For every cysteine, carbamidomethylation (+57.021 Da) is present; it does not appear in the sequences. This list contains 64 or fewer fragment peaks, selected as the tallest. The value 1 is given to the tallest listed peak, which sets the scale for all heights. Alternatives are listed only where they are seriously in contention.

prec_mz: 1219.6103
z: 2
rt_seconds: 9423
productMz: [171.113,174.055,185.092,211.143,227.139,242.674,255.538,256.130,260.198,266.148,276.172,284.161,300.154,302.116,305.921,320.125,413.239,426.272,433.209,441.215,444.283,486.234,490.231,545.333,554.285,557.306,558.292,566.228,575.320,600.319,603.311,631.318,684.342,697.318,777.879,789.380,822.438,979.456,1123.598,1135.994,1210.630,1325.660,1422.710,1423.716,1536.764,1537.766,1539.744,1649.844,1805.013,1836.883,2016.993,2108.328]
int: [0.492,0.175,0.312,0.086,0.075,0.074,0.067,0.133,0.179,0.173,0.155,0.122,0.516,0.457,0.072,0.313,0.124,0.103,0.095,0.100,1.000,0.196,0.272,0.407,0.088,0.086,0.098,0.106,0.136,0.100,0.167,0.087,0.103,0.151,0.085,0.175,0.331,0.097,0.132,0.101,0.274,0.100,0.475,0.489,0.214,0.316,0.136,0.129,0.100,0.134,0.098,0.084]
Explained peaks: y2 +LK (260.198) | y4 +PS (444.283) | y5 +T (545.333) | y7 +NY (822.438) | y10 +STI (1123.598) | y11 +S (1210.630) | y12 +D (1325.660) | y13 +P (1422.710) | y14 +N (1536.764) | y15 +I (1649.844) | b2 +GL (171.113) | b3 +E (300.154) | b4 +W[+3.9949] (490.231) | b5 +I (603.311) | b7 +GE (789.380) | y4-H2O (426.272) | a5 (575.320) | int. PS (185.092) | int. EW[+3.9949]-H2O (302.116) | int. EW[+3.9949] (320.125) | int. IGEI (413.239) | int. LEW[+3.9949] (433.209) | y13+i (1423.716) | y14+i (1537.766)
Best candidate: GLEW[+3.9949]IGEINPDSSTINYTPSLK (prob. 90%)
Calculated monoisotopic mass: 2437.2013 Da; Share of listed intensity explained: 70%; Cleavages seen: 14 of 21; Precursor neutral mass: 2437.206 Da; Residues the ladder does not order: G1-L2, G6-E7, S13-I15, N16-Y17, P19-S20, L21-K22

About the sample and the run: The proteins were cleaved with trypsin. The instrument was Q Exactive HF, and the fragmentation method was HCD.